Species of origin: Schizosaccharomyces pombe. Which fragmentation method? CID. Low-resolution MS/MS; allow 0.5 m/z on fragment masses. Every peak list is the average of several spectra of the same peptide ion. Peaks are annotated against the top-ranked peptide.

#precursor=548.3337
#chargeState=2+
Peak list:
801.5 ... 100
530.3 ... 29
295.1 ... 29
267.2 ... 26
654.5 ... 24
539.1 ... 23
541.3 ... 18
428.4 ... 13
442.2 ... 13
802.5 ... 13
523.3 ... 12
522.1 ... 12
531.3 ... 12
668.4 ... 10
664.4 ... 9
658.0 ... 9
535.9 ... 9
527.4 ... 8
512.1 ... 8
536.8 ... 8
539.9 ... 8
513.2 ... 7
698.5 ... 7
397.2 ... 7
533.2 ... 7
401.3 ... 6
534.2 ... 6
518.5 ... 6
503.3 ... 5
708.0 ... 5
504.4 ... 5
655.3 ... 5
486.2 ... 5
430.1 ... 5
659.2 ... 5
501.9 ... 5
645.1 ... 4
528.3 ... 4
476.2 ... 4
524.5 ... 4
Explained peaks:
428.4 y4
541.3 y5 +I
654.5 y6 +I
801.5 y7 +F
401.3 y7(2+)
295.1 b2 +FF
442.2 b3 +F
668.4 b5 +II
523.3 y5-18
267.2 a2
802.5 y7 iso1
Proposed sequence: FFFIIPIAK
Match confidence: 99%
Alternative assignments: none found
PTMs: none; Calculated monoisotopic mass: 1094.6528 Da; Cleavages seen: 4 of 8; From protein: Uncharacterized transcriptional regulatory protein PB24D3.01 (SPAPB24D3.01, Q9C0Z1); Position in protein: 491-499; Species: Schizosaccharomyces pombe